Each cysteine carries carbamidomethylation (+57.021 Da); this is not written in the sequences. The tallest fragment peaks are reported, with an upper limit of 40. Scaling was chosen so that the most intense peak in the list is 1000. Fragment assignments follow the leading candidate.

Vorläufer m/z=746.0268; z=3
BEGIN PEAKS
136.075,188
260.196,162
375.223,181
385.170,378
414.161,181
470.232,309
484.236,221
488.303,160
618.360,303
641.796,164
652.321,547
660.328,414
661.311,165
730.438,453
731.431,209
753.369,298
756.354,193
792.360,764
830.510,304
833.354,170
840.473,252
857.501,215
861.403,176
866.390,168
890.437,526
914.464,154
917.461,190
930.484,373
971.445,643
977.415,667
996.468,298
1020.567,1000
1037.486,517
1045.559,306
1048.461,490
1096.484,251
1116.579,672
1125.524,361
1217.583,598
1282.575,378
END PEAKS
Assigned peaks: y11²⁺ (641.796), y6 (661.311), y7 (792.360), y11 (1282.575)
Possible peptides:
  VVISAPSNDAPM(+15.99)FVMGVNN(+0.98)EK | 20%
  VVISAPSNDAPM(+15.99)FVMGVN(+0.98)NEK | 20%
Too few site-determining ions to place the modification firmly.
Observed mass: 2235.059 Da

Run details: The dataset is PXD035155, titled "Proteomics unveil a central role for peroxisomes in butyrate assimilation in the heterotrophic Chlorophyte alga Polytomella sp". Organism: Polytomella sp. SAG 198.80. Sample conditions: strain: SAG 198.80; material: cells; medium: HBP medium with butyrate (1 gC/L); time: exponential growth phase. The protease here was trypsin. Acquisition was done on Q Exactive HF.